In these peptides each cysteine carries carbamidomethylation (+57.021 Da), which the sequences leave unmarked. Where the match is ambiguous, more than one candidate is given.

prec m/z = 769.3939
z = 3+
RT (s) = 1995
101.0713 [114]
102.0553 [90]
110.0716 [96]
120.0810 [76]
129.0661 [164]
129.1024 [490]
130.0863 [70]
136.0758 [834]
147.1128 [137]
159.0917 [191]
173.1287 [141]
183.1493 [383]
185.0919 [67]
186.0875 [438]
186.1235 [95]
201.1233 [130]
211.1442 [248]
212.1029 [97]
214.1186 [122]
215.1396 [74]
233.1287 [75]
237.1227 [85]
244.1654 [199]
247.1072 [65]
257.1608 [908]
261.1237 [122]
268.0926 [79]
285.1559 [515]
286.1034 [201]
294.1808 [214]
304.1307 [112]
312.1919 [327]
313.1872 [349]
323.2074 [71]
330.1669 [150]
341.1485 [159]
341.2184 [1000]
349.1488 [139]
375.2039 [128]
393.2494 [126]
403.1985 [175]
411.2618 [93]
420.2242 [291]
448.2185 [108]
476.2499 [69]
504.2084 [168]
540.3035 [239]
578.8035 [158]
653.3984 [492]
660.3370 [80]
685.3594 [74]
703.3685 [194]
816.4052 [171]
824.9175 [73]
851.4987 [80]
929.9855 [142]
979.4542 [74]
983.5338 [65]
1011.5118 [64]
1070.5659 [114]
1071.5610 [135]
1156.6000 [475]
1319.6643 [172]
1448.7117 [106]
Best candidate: AGGVYPITVEYPNEYPSKPPK (confidence 99%)
PTMs: none; Formula: C108H160N24O32; Calculated mass: 2305.1630 Da; Mass error: -1.4 ppm; From protein: SUMO-conjugating enzyme UBC9 (UBC9, P50623); Protein's organism: Saccharomyces cerevisiae; Neutral mass: 2305.160 Da; Order not shown by the fragments: A1-G2, P6-I7, T8-V9, P12-Y15, P16-K18
Assignments: 147.1128 = y1+, 244.1654 = y2+, 341.2184 = y3+, 653.3984 = y6+, 1156.6000 = y10+, 578.8035 = y10++, 1319.6643 = y11+, 660.3370 = y11++, 1448.7117 = y12+, 824.9175 = y14++, 929.9855 = y16++, 1011.5118 = y17++, 129.0661 = b2+, 186.0875 = b3+, 285.1559 = b4+, 448.2185 = b5+, 129.1024 = y1-H2O+, 130.0863 = y1-NH3+, 323.2074 = y3-H2O+, 816.4052 = y14-NH3++, 101.0713 = a2+, 257.1608 = a4+, 420.2242 = a5+, 173.1287 = int TV-CO, 183.1493 = int PI-CO, 185.0919 = int PS, 201.1233 = int TV, 211.1442 = int PI, 212.1029 = int PN, 214.1186 = int GGV, 215.1396 = int IT, 233.1287 = int YP-CO, 261.1237 = int YP, 294.1808 = int PIT-H2O, 312.1919 = int PIT, 313.1872 = int PSK, 330.1669 = int TVE, 341.1485 = int PNE, 411.2618 = int PITV, 476.2499 = int YPSK, 504.2084 = int EYPN, 540.3035 = int PITVE, 703.3685 = int PITVEY, 102.0553 = immonium E, 136.0758 = immonium Y

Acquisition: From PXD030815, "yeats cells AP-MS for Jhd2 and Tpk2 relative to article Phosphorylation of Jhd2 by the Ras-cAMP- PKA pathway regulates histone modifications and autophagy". In terms of species, the sample is from Saccharomyces cerevisiae. Recorded for this sample: material: affinity-purified protein complexes from cell lysate; medium: YPD rich medium; time: grown to OD600 1.0; extract: anti-FLAG or IgG bead affinity purification, on-bead trypsin digest. The digest was prepared with trypsin. How were the spectra acquired? On Q Exactive HF, using HCD.